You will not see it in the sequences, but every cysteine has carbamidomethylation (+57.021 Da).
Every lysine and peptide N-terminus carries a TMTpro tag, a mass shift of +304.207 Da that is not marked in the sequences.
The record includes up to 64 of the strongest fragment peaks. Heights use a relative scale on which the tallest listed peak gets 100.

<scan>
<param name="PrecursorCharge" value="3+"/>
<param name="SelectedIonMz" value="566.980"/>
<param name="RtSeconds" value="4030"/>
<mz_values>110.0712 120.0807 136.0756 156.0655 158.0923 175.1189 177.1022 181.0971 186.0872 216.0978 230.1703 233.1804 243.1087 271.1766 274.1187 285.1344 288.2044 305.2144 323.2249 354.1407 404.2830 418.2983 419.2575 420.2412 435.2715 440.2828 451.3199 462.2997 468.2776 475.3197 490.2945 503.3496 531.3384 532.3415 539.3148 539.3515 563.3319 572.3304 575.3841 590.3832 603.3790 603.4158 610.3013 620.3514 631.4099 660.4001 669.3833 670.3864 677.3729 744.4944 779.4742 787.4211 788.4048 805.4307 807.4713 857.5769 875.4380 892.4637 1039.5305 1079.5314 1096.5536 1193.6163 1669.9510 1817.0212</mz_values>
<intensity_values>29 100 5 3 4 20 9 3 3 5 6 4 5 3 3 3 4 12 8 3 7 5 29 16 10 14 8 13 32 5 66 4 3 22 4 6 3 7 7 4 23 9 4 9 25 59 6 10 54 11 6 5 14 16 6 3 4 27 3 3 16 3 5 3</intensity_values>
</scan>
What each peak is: y1 at 175.1189 | y2 at 288.2044 | y3 at 435.2715 | y4 at 563.3319 | y5 at 620.3514 | y6 at 677.3729 | y7 at 805.4307 | y8 at 892.4637 | y9 at 1039.5305 | y10 at 1096.5536 | b1 at 419.2575 | b2 at 490.2945 | b3 at 603.3790 | b4 at 660.4001 | b5 at 807.4713 | y1-NH3 at 158.0923 | y2-NH3 at 271.1766 | y7-NH3 at 788.4048 | y8-NH3 at 875.4380 | y10-NH3 at 1079.5314 | a2 at 462.2997 | a3 at 575.3841 | a5 at 779.4742 | int. QG at 186.0872 | int. SQ at 216.0978 | int. QGG at 243.1087 | immonium F at 120.0807 | cleaved tag at 305.2144
Interpretation: NAIGFSQGGQFLR
Reliability: high, 99%
Close rivals: none
Elemental formula: C70[13C]7H120N20[15N]2O21
Share of listed intensity explained: 64%
Bond coverage: 12 of 12
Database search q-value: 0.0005
From protein: Palmitoyl-protein thioesterase 1 (Ppt1, P45479)
Taxon: Rattus norvegicus
Measured neutral mass: 1697.918 Da
Order not fixed by the main ion series: none

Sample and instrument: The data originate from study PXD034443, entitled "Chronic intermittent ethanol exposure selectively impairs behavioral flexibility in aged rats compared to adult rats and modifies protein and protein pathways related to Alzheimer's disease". The sample was obtained from Rattus norvegicus. Conditions of this sample: material: hippocampus; time: aged (70 weeks old at start); tmt mix: ethanol gavage and water gavage rats; fraction: 10. Proteins were cut into peptides with trypsin. The experiment used Q Exactive HF as its mass spectrometer.